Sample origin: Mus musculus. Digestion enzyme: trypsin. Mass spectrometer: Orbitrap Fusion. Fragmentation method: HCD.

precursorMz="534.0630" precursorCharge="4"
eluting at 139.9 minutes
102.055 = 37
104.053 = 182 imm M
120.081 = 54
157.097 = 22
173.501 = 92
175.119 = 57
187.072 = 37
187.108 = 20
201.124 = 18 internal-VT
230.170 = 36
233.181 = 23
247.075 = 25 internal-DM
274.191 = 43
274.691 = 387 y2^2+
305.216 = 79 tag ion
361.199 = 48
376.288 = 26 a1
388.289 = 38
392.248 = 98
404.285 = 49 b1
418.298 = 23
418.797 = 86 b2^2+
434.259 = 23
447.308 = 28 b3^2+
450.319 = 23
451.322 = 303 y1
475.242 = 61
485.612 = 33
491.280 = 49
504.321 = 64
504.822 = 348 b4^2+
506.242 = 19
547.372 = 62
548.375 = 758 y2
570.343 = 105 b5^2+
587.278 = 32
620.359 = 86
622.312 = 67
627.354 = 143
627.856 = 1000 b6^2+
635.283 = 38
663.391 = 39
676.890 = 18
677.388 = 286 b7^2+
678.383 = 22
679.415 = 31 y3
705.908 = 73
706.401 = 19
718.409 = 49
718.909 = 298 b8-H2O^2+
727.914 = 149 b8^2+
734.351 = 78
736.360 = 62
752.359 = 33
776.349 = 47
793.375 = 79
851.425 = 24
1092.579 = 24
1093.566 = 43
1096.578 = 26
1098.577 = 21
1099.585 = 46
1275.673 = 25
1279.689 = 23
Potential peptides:
  [TMTpro]-VK[TMTpro]GDMDVTMPK[TMTpro], 99%
Formula: C75[13C]21H164N16[15N]6O26S2
Monoisotopic mass: 2132.2155 Da
Precursor error: +3.5 ppm
Intensity explained: 67%
Cleavages seen: 10 of 10
Source protein: AHNAK nucleoprotein (Ahnak, E9Q616)
Protein positions: 1779-1789
Measured neutral mass: 2132.223 Da
Order taken from the database: none